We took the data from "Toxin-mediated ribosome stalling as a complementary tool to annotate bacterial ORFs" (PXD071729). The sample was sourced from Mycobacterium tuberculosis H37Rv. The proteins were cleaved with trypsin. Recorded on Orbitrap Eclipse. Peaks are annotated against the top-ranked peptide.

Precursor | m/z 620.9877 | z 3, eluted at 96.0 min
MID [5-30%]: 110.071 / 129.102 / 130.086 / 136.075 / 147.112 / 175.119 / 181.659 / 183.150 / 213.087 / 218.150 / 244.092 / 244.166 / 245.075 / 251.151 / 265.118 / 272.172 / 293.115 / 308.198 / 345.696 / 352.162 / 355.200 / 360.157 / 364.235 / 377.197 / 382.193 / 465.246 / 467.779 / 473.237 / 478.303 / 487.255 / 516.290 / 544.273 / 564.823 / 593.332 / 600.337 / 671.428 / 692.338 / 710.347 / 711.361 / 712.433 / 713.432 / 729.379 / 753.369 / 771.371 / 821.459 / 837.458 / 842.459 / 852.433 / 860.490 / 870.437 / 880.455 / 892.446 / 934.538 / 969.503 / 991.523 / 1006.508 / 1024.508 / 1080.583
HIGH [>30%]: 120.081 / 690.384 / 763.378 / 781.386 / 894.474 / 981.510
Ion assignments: imm H = 110.071; imm F = 120.081; y1-H2O = 129.102; y1-NH3 = 130.086; y1 = 147.112; int(PD) = 213.087; y2 = 218.150; int(HI) = 251.151; y6^2+ = 345.696; b3 = 352.162; int(FPD) = 360.157; b8-H2O^2+ = 382.193; b4 = 465.246; int(PDFL) = 473.237; y4 = 478.303; y5 = 593.332; y6 = 690.384; b14^2+ = 692.338; b7 = 710.347; b8-H2O = 763.378; b8 = 781.386; y7 = 837.458; b9 = 880.455; y8 = 894.474; y9 = 981.510; b11-H2O = 1006.508; b11 = 1024.508; y10 = 1080.583
ID: VDHIGSTAVSGFPDFLAK (very high)
Mods: none
Chemical formula: C85H129N21O26
Theoretical neutral mass: 1859.9418 Da
Precursor mass error: -0.3 ppm
Explained intensity: 57%
Bonds covered: 12 of 17
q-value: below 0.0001
From protein: Dephospho-CoA kinase (coaE, P9WPA3)
Position in protein: 242-259